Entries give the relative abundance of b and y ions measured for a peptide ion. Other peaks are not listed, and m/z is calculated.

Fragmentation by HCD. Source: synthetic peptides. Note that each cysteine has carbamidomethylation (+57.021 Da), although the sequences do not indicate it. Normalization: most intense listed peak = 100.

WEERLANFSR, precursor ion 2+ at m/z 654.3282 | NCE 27
175.119		15 "y1"
262.151		2 "y2"
316.129		3 "b2"
432.246		20 "y7 2+"
496.767		100 "y8 2+"
523.262		3 "y4"
561.289		2 "y9 2+"
594.299		5 "y5"
601.273		4 "b4"
707.383		8 "y6"
899.437		4 "b7"
1046.505		4 "b8"
1133.537		9 "b9"

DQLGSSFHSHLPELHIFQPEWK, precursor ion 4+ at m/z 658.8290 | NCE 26
147.113		4 "y1"
244.093		89 "b2"
333.192		16 "y2"
357.177		10 "b3"
559.287		10 "y4"
599.324		6 "y9 2+"
633.328		5 "y15 3+"
682.351		4 "y16 3+"
711.362		5 "y17 3+"
712.372		13 "y11 2+"
740.373		11 "y18 3+"
759.380		92 "y19 3+"
797.074		100 "y20 3+"
834.414		12 "y6"
880.960		12 "y14 2+"
947.499		9 "y7"
949.489		5 "y15 2+"
1084.557		4 "y8"

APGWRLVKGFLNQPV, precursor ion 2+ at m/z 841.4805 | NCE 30
118.086		8 "y1"
169.097		4 "b2"
215.139		89 "y2"
556.822		5 "b10 2+"
568.299		4 "b5"
613.364		11 "b11 2+"
670.385		21 "b12 2+"
717.393		13 "y6"
734.415		100 "b13 2+"
774.414		11 "y7"
780.452		42 "b7"
782.941		18 "b14 2+"
805.962		9 "y14 2+"
902.509		7 "y8"
908.547		28 "b8"
1112.636		14 "b10"
1225.720		19 "b11"
1339.763		23 "b12"
1467.822		20 "b13"

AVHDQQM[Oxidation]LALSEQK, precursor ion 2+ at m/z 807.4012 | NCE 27
147.113		6 "y1"
275.171		13 "y2"
308.172		19 "b3"
404.214		4 "y3"
423.199		10 "b4"
491.246		25 "y4"
505.740		4 "b9 2+"
551.257		7 "b5"
604.330		13 "y5"
675.367		7 "y6"
679.316		7 "b6"
722.348		100 "y12 2+"
771.883		6 "y13 2+"
788.451		8 "y7"
826.351		4 "b7"
935.487		5 "y8"
939.435		10 "b8"
1010.472		14 "b9"
1063.545		5 "y9"
1123.556		16 "b10"
1191.604		9 "y10"
1210.589		3 "b11"
1306.631		21 "y11"
1339.631		6 "b12"
1467.690		4 "b13"

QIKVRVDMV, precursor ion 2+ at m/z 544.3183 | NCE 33
118.086		11 "y1"
242.150		3 "b2"
249.127		9 "y2"
420.259		6 "b7 2+"
423.747		8 "y7 2+"
480.289		4 "y8 2+"
485.779		17 "b8 2+"
619.323		25 "y5"
718.392		45 "y6"
846.487		100 "y7"
959.571		8 "y8"
970.550		3 "b8"

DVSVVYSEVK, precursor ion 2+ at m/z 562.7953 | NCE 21
147.113		6 "y1"
215.103		44 "b2"
246.181		4 "y2"
302.135		19 "b3"
362.697		3 "y6 2+"
375.224		4 "y3"
401.203		14 "b4"
455.748		12 "y8 2+"
462.256		12 "y4"
500.271		13 "b5"
625.319		39 "y5"
663.335		2 "b6"
724.388		66 "y6"
750.367		1 "b7"
823.456		20 "y7"
879.409		1 "b8"
910.488		100 "y8"
978.478		2 "b9"

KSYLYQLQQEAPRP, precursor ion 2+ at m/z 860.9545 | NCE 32
116.071		26 "y1"
216.134		23 "b2"
272.172		11 "y2"
369.224		72 "y3"
379.198		28 "b3"
440.262		69 "y4"
492.282		33 "b4"
569.304		24 "y5"
655.345		26 "b5"
697.363		36 "y6"
783.404		12 "b6"
825.421		72 "y7"
938.505		100 "y8"
1066.564		68 "y9"
1229.627		92 "y10"
1342.711		21 "y11"

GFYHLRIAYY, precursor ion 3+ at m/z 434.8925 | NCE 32
182.081		100 "y1"
205.097		12 "b2"
345.145		6 "y2"
387.706		87 "b6 2+"
444.248		27 "b7 2+"
468.259		9 "y7 2+"
479.767		53 "b8 2+"
774.405		13 "b6"
798.451		9 "y6"
958.526		32 "b8"

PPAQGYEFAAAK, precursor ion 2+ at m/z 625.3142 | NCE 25
147.113		24 "y1"
195.113		4 "b2"
218.150		25 "y2"
266.150		5 "b3"
289.187		12 "y3"
360.224		4 "y4"
394.208		10 "b4"
451.230		1 "b5"
492.743		1 "y9 2+"
507.293		8 "y5"
528.261		2 "y10 2+"
576.788		100 "y11 2+"
614.293		3 "b6"
636.335		3 "y6"
743.336		14 "b7"
799.398		3 "y7"
856.420		17 "y8"
890.404		11 "b8"
961.441		23 "b9"
984.479		10 "y9"
1032.479		29 "b10"
1055.516		17 "y10"
1103.516		30 "b11"
1152.568		18 "y11"